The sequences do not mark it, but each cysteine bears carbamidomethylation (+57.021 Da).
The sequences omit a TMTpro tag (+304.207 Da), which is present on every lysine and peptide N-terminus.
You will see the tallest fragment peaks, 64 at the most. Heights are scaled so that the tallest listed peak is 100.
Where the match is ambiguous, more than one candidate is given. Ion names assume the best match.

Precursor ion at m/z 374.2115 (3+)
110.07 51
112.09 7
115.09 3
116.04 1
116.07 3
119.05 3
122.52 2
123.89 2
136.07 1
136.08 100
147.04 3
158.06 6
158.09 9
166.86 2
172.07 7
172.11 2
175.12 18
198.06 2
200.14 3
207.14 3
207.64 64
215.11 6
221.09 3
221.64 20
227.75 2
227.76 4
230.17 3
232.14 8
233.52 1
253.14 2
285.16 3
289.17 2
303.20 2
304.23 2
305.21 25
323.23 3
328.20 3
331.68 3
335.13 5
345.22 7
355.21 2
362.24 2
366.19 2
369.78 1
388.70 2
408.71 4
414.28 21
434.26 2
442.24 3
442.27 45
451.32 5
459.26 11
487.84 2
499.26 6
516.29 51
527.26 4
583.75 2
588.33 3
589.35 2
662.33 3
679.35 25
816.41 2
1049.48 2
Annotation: {"110.07": "Imm-H", "112.09": "Imm-R-NH3", "136.08": "Imm-Y", "158.09": "y1-NH3", "172.07": "int GN", "175.12": "y1", "215.11": "y2-NH3", "221.09": "int YG", "221.64": "b1 2+", "232.14": "y2", "285.16": "int GNL", "305.21": "whole tag", "328.20": "y3-NH3", "331.68": "b3 2+", "335.13": "int YGN", "345.22": "y3", "388.70": "b4 2+", "414.28": "a1", "442.24": "y4-NH3", "442.27": "b1", "459.26": "y4", "499.26": "y5-NH3", "516.29": "y5", "662.33": "y6-NH3", "679.35": "y6"}
Sequence: HYGNLGR
Match probability: 99%
Alternatives: none found
PTMs: only the fixed ones
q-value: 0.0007
Protein's organism: Homo sapiens
Neutral mass: 1119.613 Da
Order not fixed by the main ion series: none

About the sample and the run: Material from Homo sapiens was analysed. Proteolytic enzyme: trypsin. Which fragmentation method? HCD.